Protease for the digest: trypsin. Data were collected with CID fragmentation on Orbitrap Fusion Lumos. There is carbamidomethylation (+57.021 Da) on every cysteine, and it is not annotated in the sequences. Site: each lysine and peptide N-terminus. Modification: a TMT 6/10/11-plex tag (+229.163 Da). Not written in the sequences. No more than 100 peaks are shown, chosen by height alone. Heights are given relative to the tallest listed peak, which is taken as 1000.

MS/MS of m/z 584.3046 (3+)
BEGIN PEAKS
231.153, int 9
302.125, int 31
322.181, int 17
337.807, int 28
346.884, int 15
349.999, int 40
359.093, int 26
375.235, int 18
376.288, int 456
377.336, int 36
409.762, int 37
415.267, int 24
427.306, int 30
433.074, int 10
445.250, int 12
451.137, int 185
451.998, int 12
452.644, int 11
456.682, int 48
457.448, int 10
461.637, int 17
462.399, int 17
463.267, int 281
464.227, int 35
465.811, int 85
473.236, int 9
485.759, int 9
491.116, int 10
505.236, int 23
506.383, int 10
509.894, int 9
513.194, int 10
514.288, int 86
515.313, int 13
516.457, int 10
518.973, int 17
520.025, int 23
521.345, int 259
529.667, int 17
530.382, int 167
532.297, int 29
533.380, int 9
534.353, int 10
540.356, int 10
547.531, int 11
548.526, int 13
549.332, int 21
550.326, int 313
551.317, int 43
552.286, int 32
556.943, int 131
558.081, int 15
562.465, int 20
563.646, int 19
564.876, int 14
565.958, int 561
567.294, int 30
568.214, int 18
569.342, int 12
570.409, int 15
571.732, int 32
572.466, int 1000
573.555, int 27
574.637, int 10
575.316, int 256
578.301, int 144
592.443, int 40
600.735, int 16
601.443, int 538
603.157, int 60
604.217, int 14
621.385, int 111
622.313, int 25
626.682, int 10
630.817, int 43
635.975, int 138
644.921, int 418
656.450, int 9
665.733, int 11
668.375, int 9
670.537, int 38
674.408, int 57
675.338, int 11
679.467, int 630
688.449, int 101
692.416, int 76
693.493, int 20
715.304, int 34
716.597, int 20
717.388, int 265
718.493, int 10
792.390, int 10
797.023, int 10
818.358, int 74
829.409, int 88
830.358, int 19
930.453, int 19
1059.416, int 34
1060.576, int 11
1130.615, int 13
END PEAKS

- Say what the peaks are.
  376.288 -> y1+; 550.326 -> y3+; 621.385 -> y4+; 692.416 -> y5+; 575.316 -> y9++; 505.236 -> b2+; 829.409 -> b5+; 930.453 -> b6+; 674.408 -> y5-H2O+; 578.301 -> p-H2O+++

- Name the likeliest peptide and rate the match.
  DCPLNTEAASSK (prob. 0.99)

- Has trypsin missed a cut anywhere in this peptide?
  None were missed.